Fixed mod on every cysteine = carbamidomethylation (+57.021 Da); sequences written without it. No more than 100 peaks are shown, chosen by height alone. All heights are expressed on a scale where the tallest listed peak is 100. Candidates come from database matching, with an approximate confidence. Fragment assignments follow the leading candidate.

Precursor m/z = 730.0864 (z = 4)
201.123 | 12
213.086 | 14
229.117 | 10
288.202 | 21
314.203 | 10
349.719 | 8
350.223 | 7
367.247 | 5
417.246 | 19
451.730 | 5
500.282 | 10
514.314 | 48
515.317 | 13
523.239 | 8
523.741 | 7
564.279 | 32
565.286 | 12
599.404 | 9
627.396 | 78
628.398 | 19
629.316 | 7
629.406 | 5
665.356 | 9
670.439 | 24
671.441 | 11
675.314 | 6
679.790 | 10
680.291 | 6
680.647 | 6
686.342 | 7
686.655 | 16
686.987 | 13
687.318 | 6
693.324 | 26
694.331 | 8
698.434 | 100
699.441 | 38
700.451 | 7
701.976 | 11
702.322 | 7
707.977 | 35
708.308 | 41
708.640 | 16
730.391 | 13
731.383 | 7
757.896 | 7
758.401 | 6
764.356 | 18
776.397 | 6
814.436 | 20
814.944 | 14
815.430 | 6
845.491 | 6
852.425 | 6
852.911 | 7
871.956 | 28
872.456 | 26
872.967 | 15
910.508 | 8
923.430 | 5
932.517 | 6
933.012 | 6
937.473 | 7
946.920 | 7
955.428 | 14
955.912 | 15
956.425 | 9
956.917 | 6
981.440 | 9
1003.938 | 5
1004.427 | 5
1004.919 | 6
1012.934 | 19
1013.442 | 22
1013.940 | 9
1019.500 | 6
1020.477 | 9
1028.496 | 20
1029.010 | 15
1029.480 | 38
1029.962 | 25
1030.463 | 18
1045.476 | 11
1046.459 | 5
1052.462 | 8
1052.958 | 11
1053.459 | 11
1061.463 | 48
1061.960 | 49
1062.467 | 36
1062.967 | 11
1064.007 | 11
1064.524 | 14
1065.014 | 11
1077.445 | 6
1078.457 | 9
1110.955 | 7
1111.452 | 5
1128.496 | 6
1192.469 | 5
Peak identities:
ion	m/z
y_2 +LR	288.202
y_3 +E	417.246
y_4 +M(+15.99)	564.279
y_5 +E	693.324
y_6 +A	764.356
y_15²⁺	1004.427
b_3 +RPL	367.247
b_4 +F	514.314
b_5 +L	627.396
b_5²⁺	314.203
b_6 +A	698.434
b_6²⁺	349.719
b_8 +PD	910.508
b_12²⁺	757.896
b_13²⁺ +L	814.436
b_14²⁺ +D	871.956
y_4-CH4SO	500.282
y_5-CH4SO	629.316
y_5-H2O	675.314
y_10-H3PO4	1192.469
y_15-H3PO4²⁺	955.428
y_16-H3PO4²⁺	1012.934
y_17-H3PO4²⁺	1061.463
b_17-H3PO4²⁺	1028.496
b_18-H3PO4²⁺	1064.007
a_5	599.404
a_6	670.439
LD-CO internal	201.123
PD internal	213.086
LD internal	229.117
b_6²⁺ iso1	350.223
b_4 iso1	515.317
y_4 iso1	565.286
b_5 iso1	628.398
b_5 iso2	629.406
a_6 iso1	671.441
y_5 iso1	694.331
b_6 iso1	699.441
b_6 iso2	700.451
b_12²⁺ iso1	758.401
b_13²⁺ iso1	814.944
b_14²⁺ iso1	872.456
b_14²⁺ iso2	872.967
y_15²⁺ iso1	1004.919
y_16-H3PO4²⁺ iso1	1013.442
y_16-H3PO4²⁺ iso2	1013.940
b_17-H3PO4²⁺ iso1	1029.010
y_17-H3PO4²⁺ iso1	1061.960
y_17-H3PO4²⁺ iso2	1062.467
y_17-H3PO4²⁺ iso3	1062.967
b_18-H3PO4²⁺ iso1	1064.524
b_18-H3PO4²⁺ iso2	1065.014
Assignment: RPLFLAPDFDRWLDES(+79.97)DAEM(+15.99)ELR, very strong, 99%
Modified residues: phosphorylation on S16 and oxidation on M20; Elemental formula: C126H190N33O43PS; Monoisotopic mass: 2916.3154 Da; Mass error: +0.4 ppm; Share of listed intensity explained: 66%; Cleavages seen: 13 of 22; Protein match: Very-long-chain (3R)-3-hydroxyacyl-CoA dehydratase 3 (HACD3, Q9P035); Species: Homo sapiens

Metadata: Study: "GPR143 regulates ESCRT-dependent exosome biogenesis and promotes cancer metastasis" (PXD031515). Biological source: Homo sapiens. The data come from Q Exactive.